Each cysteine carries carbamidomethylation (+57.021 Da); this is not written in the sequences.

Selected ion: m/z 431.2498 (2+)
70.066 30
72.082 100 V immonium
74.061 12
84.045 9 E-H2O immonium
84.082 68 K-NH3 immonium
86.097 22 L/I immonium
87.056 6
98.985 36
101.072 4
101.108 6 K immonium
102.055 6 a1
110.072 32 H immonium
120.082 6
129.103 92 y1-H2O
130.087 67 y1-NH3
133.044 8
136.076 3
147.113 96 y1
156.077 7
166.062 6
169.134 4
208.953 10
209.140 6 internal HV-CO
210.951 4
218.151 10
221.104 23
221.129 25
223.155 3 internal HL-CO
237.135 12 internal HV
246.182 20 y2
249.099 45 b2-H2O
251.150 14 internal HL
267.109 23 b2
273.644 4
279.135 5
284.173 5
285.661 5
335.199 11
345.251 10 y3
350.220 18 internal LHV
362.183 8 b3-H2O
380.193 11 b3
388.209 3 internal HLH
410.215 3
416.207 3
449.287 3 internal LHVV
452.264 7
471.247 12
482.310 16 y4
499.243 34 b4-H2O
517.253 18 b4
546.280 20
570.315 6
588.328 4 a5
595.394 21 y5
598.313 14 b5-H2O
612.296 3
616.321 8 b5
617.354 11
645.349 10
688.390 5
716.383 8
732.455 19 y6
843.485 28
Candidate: EHLHVVK [0.99]
PTMs: none
Molecular formula: C39H64N12O10
Theoretical neutral mass: 860.4868 Da
Cleavages seen: 6 of 6
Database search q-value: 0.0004
Observed mass: 860.485 Da

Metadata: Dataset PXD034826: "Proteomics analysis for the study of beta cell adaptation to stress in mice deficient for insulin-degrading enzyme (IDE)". The biological material was derived from Mus musculus. Recorded for this sample: strain: NOD; material: pancreatic islets. Proteins were digested with trypsin. Measurements were performed with timsTOF as the instrument. Fragment peaks have been charge-reduced to 1+ wherever their charge could be determined.